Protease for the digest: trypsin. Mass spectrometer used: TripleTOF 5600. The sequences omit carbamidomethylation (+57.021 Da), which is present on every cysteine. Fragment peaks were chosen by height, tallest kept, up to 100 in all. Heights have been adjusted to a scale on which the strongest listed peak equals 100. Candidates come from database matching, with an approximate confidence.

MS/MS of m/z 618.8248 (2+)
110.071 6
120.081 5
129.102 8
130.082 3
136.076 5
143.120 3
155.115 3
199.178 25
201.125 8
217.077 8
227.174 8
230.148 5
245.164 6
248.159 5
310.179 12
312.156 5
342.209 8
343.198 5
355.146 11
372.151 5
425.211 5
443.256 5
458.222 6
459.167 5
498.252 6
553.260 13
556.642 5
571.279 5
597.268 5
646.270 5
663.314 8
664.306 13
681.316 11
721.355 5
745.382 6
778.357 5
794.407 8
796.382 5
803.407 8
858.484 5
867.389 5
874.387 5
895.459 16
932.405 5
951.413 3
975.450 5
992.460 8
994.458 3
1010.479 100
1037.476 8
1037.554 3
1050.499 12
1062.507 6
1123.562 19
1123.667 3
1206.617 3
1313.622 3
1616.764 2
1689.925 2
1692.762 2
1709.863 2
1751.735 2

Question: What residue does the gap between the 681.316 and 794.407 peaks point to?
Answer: Between the peaks lies a gap of 113.091, matching leucine or isoleucine (L/I), for which the residue mass is 113.084.

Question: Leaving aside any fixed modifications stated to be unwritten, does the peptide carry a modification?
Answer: Modifications to report: none.

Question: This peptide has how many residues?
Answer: Number of residues: 10.

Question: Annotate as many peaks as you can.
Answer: 129.102 (y1-H2O), 136.076 (imm. Y), 199.178 (a2), 227.174 (b2), 310.179 (y2), 342.209 (b3), 343.198 (TLQ internal), 372.151 (QQD internal), 425.211 (y3), 443.256 (b4), 553.260 (y4), 663.314 (y5-H2O), 664.306 (y5-NH3), 681.316 (y5), 794.407 (y6), 895.459 (y7), 992.460 (y8-H2O), 1010.479 (y8), 1123.562 (y9)

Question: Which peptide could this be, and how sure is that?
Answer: {"ILDTLQQDYK": "99%"}

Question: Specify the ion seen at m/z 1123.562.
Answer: The peak at m/z 1123.562 comes from y9, that is, the last 9 residues (LDTLQQDYK), charge 1+.

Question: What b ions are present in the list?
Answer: b2, b3 and b4.

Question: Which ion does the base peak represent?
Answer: Ion y8 is the peak at m/z 1010.479: the last 8 residues (DTLQQDYK), charge 1+.

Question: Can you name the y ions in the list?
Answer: y2, y3, y4, y5, y6, y7, y8 and y9.